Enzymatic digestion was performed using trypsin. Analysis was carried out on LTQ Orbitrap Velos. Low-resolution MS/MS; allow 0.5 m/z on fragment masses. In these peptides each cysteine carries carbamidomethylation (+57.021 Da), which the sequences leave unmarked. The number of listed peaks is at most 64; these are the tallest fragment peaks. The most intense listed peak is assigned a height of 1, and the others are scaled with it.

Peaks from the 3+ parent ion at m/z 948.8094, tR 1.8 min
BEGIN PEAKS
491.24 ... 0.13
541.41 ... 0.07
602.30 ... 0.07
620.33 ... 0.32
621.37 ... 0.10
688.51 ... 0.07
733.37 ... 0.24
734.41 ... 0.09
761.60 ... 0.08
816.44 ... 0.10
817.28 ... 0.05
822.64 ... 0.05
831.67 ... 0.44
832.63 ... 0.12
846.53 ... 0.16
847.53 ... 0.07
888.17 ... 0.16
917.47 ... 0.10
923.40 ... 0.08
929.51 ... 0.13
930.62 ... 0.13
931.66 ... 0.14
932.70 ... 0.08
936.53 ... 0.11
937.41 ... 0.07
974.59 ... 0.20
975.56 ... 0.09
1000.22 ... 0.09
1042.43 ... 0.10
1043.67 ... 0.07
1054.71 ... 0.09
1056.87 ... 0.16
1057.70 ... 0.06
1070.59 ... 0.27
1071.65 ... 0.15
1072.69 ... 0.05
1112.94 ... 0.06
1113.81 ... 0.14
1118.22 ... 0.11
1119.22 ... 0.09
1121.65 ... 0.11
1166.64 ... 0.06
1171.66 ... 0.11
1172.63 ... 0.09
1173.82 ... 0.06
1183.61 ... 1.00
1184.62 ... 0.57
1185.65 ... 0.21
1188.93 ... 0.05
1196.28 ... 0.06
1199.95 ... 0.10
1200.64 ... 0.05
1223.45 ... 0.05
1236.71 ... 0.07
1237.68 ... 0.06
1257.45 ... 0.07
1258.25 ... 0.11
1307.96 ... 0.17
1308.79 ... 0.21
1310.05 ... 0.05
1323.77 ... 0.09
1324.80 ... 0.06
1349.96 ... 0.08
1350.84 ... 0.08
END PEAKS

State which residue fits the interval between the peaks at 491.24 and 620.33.
The gap equals 129.09 and corresponds to glutamate (E), which has a residue mass of 129.04.

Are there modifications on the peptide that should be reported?
Yes, the peptide has cyclisation to pyroglutamate on the N-terminus.

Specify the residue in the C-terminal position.
K, that is, lysine.

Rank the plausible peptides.
[-17.0265]-QPNFTEKLELPQLSDFGALLEEQSK
Confidence: very high, 99%
Competing matches: none found

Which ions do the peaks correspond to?
| m/z | ion |
|---|---|
| 491.24 | y4+ |
| 602.30 | y5-H2O+ |
| 620.33 | y5+ |
| 621.37 | y5+ iso1 |
| 733.37 | y6+ |
| 734.41 | y6+ iso1 |
| 761.60 | b13++ |
| 822.64 | y15-H2O++ |
| 831.67 | y15++ |
| 846.53 | y7+ |
| 847.53 | y7+ iso1 |
| 888.17 | y16++ |
| 917.47 | y8+ |
| 974.59 | y9+ |
| 975.56 | y9+ iso1 |
| 1000.22 | b18++ or y18-H2O++ |
| 1056.87 | b19++ |
| 1070.59 | b9+ |
| 1071.65 | b9+ iso1 |
| 1121.65 | y10+ |
| 1166.64 | b10-NH3+ |
| 1183.61 | b10+ |
| 1184.62 | b10+ iso1 |
| 1236.71 | y11+ |
| 1237.68 | y11+ iso1 |
| 1323.77 | y12+ |
| 1324.80 | y12+ iso1 |
| 1349.96 | b24++ |

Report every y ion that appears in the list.
y4, y5, y6, y7, y8, y9, y10, y11, y12, y15 and y16.

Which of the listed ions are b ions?
b9, b10, b13, b19 and b24.

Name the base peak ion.
The ion observed at m/z 1183.61 is b10+. It represents the first 10 residues (QPNFTEKLEL), charge 1+.